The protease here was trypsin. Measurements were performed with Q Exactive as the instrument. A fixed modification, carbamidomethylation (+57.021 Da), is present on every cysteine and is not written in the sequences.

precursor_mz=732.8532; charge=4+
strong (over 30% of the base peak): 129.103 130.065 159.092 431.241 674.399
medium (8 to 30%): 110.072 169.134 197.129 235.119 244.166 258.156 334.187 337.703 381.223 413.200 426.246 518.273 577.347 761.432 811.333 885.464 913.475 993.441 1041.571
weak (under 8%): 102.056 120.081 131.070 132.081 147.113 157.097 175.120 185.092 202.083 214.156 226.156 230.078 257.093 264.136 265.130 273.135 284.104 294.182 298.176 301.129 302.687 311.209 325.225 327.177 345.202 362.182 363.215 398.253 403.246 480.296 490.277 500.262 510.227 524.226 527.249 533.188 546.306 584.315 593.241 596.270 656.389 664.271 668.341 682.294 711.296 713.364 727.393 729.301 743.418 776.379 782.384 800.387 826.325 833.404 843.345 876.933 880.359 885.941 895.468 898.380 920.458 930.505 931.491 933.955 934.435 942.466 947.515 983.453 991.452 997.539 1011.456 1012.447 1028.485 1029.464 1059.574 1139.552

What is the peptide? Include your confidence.
  RTS[Phospho]VSAESLKPVTDNSDNWSPPVHPK - 85%
  RT[Phospho]SVSAESLKPVTDNSDNWSPPVHPK - 10%

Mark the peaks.
immonium E (102.056) | immonium H (110.072) | y1-H2O (129.103) | y1 (147.113) | internal-SP-CO (157.097) | immonium W (159.092) | internal-PV-CO (169.134) | internal-SP (185.092) | internal-PV (197.129) | internal-NS (202.083) | y2-H2O (226.156) | internal-DN (230.078) | internal-HP (235.119) | y2 (244.166) | b2 (258.156) | internal-NW-CO (273.135) | internal-PPV (294.182) | internal-PVT (298.176) | internal-NW (301.129) | internal-KPV (325.225) | b3-H3PO4 (327.177) | internal-PVH (334.187) | y6++ (337.703) | y3-H2O (363.215) | y3 (381.223) | b4-H3PO4 (426.246) | internal-PPVH (431.241) | y4 (480.296) | b4 (524.226) | internal-PVTDN (527.249) | y5 (577.347) | b6-H3PO4 (584.315) | b5-H2O (593.241) | b6-H2O (664.271) | b12++ (668.341) | y6 (674.399) | b6 (682.294) | b7-H3PO4 (713.364) | b14-H3PO4++ (727.393) | y7-H2O (743.418) | y7 (761.432) | b14++ (776.379) | b8-H3PO4 (800.387) | b7 (811.333) | b15++ (833.404) | b16++ (876.933) | b8-H2O (880.359) | b8 (898.380) | b9-H3PO4 (913.475) | y8-NH3 (930.505) | b17++ (934.435) | b18-H3PO4++ (942.466) | y8 (947.515) | b18++ (991.452) | b9-H2O (993.441) | b9 (1011.456) | b10-H3PO4 (1041.571) | b10 (1139.552)

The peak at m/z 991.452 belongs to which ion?
m/z 991.452 is identified as b18++, representing the first 18 residues (RTSVSAESLKPVTDNSDN), charge 2+.

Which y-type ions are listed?
y1, y2, y3, y4, y5, y6, y7 and y8.

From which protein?
cAMP-dependent protein kinase regulatory subunit (mcb, Q01386), residues 87 to 112.

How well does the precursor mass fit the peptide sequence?
The calculated m/z comes out at 732.8526, for an error of +0.8 ppm.